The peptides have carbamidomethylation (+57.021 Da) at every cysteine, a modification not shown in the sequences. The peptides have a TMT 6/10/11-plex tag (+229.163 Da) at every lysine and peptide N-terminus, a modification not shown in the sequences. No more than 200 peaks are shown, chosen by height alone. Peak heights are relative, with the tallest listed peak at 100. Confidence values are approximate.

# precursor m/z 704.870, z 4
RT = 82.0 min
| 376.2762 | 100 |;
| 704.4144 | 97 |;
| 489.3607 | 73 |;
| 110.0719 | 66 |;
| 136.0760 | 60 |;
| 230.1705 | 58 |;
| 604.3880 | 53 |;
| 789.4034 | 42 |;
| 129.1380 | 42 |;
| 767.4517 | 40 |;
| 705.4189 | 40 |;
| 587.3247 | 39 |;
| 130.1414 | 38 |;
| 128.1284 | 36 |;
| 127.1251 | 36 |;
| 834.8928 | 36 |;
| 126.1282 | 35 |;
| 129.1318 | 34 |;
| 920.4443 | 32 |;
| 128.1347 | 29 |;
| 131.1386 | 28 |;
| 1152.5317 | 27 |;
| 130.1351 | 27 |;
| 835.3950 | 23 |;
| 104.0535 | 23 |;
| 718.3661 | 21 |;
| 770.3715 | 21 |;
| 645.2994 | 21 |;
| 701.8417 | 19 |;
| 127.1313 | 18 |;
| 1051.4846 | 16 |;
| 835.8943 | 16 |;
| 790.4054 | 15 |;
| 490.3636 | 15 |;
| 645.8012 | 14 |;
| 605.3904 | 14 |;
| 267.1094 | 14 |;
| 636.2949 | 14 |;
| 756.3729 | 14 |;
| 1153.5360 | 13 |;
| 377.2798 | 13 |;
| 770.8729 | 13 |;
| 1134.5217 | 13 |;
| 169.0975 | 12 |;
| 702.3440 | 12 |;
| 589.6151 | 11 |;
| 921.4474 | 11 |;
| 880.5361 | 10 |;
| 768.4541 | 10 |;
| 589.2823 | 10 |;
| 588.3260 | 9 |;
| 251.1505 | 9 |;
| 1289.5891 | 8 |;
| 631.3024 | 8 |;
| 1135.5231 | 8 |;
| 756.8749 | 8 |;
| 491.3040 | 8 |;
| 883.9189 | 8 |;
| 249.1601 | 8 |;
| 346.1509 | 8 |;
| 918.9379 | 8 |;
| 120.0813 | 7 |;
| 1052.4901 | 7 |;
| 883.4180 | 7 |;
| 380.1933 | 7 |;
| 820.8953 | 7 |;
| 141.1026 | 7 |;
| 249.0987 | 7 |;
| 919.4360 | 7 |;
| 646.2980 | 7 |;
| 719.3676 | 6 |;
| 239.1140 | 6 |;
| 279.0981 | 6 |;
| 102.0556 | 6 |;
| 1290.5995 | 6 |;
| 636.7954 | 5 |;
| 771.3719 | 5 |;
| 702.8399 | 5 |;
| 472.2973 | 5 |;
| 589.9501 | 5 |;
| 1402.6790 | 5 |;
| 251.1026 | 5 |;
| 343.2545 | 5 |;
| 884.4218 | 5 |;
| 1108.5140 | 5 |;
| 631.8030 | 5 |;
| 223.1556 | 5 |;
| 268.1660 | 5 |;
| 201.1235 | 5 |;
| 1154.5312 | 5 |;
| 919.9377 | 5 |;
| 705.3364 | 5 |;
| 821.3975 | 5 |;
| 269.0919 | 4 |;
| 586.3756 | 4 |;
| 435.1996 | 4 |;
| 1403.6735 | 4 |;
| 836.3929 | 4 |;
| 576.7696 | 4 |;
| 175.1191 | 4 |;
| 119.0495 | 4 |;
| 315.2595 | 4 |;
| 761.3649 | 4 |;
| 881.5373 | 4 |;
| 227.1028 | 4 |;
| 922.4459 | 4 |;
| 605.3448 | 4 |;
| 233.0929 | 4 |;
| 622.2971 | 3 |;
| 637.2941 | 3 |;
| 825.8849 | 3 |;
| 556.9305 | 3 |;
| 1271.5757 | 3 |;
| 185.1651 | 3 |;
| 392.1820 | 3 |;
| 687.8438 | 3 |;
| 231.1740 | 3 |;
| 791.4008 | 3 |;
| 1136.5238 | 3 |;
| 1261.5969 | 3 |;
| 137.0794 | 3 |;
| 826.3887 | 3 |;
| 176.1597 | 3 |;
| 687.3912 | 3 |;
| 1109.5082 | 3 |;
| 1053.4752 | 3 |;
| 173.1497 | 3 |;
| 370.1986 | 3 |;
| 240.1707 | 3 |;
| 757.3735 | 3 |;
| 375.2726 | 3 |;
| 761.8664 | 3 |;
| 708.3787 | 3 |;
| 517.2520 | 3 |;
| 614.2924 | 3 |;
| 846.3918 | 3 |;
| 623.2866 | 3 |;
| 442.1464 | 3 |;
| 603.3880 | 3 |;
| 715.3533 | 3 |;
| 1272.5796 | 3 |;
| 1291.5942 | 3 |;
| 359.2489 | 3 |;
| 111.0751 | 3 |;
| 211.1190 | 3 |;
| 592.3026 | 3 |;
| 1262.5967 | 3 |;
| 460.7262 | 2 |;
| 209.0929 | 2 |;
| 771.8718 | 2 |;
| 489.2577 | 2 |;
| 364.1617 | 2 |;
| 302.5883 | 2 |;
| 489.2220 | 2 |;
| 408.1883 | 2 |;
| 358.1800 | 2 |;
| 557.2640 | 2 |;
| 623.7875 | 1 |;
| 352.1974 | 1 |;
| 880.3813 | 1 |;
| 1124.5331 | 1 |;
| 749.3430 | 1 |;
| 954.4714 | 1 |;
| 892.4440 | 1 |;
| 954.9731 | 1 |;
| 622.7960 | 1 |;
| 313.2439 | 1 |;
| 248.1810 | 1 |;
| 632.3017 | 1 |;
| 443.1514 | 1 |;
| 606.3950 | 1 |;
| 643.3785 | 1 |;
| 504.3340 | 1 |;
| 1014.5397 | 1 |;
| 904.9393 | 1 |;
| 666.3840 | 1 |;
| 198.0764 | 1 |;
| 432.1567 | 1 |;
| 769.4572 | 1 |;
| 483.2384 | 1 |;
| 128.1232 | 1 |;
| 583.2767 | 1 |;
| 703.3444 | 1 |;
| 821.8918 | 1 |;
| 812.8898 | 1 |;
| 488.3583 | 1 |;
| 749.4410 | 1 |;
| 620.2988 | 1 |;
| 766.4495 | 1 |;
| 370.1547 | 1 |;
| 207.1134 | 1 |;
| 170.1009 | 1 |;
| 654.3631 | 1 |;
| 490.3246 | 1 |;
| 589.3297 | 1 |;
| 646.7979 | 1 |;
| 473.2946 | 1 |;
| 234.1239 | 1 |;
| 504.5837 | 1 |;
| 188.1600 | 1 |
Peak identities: y1 = 376.2762, y2 = 489.3607, immonium H = 110.0719, immonium Y = 136.0760, tag ion = 230.1705, b5 = 789.4034, reporter = 129.1380, b3 = 587.3247, reporter = 130.1414, reporter = 128.1284, reporter = 127.1251, b12++ = 834.8928, reporter = 126.1282, reporter = 129.1318, b6 = 920.4443, reporter = 128.1347, reporter = 131.1386, b8 = 1152.5317, reporter = 130.1351, b12++ 13C = 835.3950, immonium M = 104.0535, b4 = 718.3661, b11++ = 770.3715, b9++ = 645.2994, b10++ = 701.8417, reporter = 127.1313, b7 = 1051.4846, b12++ 13C2 = 835.8943, b5 13C = 790.4054, y2 13C = 490.3636, b9++ 13C = 645.8012, int(HE) = 267.1094, b9-H2O++ = 636.2949, b8 13C = 1153.5360, y1 13C = 377.2798, b11++ 13C = 770.8729, b8-H2O = 1134.5217, b10++ 13C = 702.3440, b6 13C = 921.4474, b3 13C = 588.3260, int(HL) = 251.1505, b9 = 1289.5891, b8-H2O 13C = 1135.5231, b7 13C = 1052.4901, int(LHE) = 380.1933, int(HE-H2O) = 249.0987, b9++ 13C2 = 646.2980, b4 13C = 719.3676, int(TH) = 239.1140, immonium E = 102.0556, b9 13C = 1290.5995, b9-H2O++ 13C = 636.7954, b11++ 13C2 = 771.3719, b10++ 13C2 = 702.8399, b2 = 472.2973, b10 = 1402.6790, b1 = 343.2545, int(HL-CO) = 223.1556, b8 13C2 = 1154.5312, y3-NH3 = 586.3756, b10 13C = 1403.6735, b12++ 13C3 = 836.3929, a1 = 315.2595, b11-H2O++ = 761.3649, b6 13C2 = 922.4459, b9-H2O++ 13C2 = 637.2941, b12-H2O++ = 825.8849, b12+++ = 556.9305, b9-H2O = 1271.5757, tag ion 13C = 231.1740, b8-H2O 13C2 = 1136.5238, a9 = 1261.5969, immonium Y 13C = 137.0794, b12-H2O++ 13C = 826.3887, b11-H2O++ 13C = 761.8664, int(HLHE) = 517.2520, b9-H2O 13C = 1272.5796, b9 13C2 = 1291.5942, y1-NH3 = 359.2489, immonium H 13C = 111.0751, int(TH-CO) = 211.1190, a9 13C = 1262.5967, b11++ 13C3 = 771.8718, int(THLH) = 489.2577, b12+++ 13C = 557.2640, int(THL) = 352.1974, a8 = 1124.5331, a6 = 892.4440, y15++ = 1014.5397, int(MTHL) = 483.2384, reporter = 128.1232, b10++ 13C3 = 703.3444, y4-NH3 = 749.4410, int(MTH) = 370.1547, b3 13C2 = 589.3297, b9++ 13C3 = 646.7979
Leading candidate: IEDMAMMTHLHEP[+15.9949]GVLYNLK
Conf.: high, 99%
Formula: C119[13C]8H204N28[15N]2O35S3; Theoretical neutral mass: 2815.4477 Da; Backbone bonds with an ion: 14 of 19; Protein's organism: Mus musculus; Neutral mass: 2815.451 Da; Order taken from the database: P13-N18

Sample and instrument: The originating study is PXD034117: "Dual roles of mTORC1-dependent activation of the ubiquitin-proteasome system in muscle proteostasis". This one is from Mus musculus. Proteins were subjected to digestion with trypsin. Acquisition was done on Q Exactive HF.